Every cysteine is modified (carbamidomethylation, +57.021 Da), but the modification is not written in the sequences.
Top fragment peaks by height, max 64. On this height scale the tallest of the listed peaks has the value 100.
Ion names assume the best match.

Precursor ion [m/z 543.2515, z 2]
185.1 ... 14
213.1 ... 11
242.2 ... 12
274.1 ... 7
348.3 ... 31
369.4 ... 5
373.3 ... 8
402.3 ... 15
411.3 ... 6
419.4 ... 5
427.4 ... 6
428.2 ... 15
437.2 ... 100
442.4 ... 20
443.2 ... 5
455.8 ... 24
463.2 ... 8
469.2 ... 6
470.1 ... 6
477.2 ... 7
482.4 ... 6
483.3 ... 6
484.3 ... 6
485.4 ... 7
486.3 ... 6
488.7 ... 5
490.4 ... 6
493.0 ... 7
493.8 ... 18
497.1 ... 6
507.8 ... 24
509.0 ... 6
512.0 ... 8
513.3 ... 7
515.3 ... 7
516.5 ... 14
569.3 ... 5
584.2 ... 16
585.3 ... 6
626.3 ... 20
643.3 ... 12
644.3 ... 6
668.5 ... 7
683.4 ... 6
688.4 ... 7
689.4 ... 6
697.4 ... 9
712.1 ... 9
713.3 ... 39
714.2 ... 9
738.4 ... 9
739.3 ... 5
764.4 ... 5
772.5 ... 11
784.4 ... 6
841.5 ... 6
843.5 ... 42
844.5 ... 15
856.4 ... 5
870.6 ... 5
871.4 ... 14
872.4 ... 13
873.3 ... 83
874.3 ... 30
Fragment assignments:
y2: 348.3
y3: 463.2
y4: 626.3
y5: 713.3
y6: 873.3
y6^2: 437.2
y7^2: 493.8
b2: 213.1
b3: 373.3
b6: 738.4
y6-NH3: 856.4
y1 or a2: 185.1
y5 M+1: 714.2
y6 M+1: 874.3
Possible peptides:
1. VLCSYDYR[Label:13C(6)15N(4)]	almost certain, 99%
Modifications: a heavy SILAC label on R8
Chemical formula: C41[13C]6H70N8[15N]4O15S
Theoretical neutral mass: 1084.4887 Da
Mass error: -0.2 ppm
Intensity explained: 45%
Bonds covered: 6 of 7
Source protein: DnaJ homolog subfamily C member 13 (DNAJC13, O75165)
Organism: Homo sapiens
Order not fixed by the main ion series: Y7-R8

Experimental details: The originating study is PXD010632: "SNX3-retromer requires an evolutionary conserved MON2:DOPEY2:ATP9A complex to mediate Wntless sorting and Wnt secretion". Material from Homo sapiens was analysed. Sample details: strain: RPE-1; material: cell lysate; extract: GFP nanotrap immunoprecipitation; silac channels: GFP (light), GFP-SNX3 (medium), GFP-SNX12 (heavy). The sample was digested using trypsin. The measurements used LTQ Orbitrap Velos as the mass spectrometer and CID for fragmentation. MS2 resolution: low (0.5 m/z tolerance).